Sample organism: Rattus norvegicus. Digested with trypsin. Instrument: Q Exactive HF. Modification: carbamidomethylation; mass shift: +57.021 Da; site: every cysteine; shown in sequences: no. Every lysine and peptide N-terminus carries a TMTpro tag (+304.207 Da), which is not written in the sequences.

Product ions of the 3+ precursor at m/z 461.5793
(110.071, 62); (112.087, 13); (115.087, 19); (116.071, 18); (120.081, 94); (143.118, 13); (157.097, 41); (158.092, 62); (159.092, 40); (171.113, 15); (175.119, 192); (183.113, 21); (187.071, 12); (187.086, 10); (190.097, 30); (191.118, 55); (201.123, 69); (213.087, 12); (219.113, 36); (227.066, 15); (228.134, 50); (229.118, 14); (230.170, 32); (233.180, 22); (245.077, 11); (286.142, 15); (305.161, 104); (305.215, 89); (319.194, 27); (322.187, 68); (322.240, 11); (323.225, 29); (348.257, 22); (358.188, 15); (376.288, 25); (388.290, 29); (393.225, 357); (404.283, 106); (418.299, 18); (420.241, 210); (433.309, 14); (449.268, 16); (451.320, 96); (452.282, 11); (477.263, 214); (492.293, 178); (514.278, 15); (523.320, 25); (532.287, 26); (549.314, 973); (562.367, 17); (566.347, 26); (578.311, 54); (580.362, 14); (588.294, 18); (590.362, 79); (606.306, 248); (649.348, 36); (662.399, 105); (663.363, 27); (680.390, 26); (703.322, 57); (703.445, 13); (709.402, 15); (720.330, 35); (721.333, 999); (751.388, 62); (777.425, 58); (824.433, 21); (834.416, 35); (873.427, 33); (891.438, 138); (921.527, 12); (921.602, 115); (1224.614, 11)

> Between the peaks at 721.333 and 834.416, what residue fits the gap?
Gap 113.083: leucine or isoleucine (L/I), residue mass 113.084.

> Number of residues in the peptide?
Peptide length = 10 residues.

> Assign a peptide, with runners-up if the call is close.
N(deam)GEDLGVAFR (firm, 99%)

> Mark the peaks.
112.087 = immonium R-NH3, 120.081 = immonium F, 143.118 = internal LG-CO, 157.097 = internal GV, 158.092 = y1-NH3, 171.113 = internal LG, 175.119 = y1, 187.071 = internal GE, 191.118 = internal AF-CO, 201.123 = internal DL-CO, 219.113 = internal AF, 227.066 = internal ED-H2O, 228.134 = internal GVA, 229.118 = internal DL, 245.077 = internal ED, 286.142 = internal DLG, 305.161 = y2-NH3, 305.215 = tag ion, 322.187 = y2, 393.225 = y3, 420.241 = b1, 449.268 = a2, 477.263 = b2, 492.293 = y4, 532.287 = y5-NH3, 549.314 = y5, 578.311 = a3, 588.294 = b3-H2O, 606.306 = b3, 662.399 = y6, 703.322 = b4-H2O, 721.333 = b4, 777.425 = y7, 834.416 = b5, 873.427 = b6-H2O, 891.438 = b6

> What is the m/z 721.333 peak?
The ion observed at m/z 721.333 is b4. It represents the first 4 residues (NGED), charge 1+.

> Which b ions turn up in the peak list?
b1, b2, b3, b4, b5 and b6.

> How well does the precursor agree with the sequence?
The m/z calculates to 461.5794, so the error is -0.1 ppm.

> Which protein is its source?
Heterogeneous nuclear ribonucleoprotein U-like protein 2 (Hnrnpul2, A6HZV0), residues 390 to 399.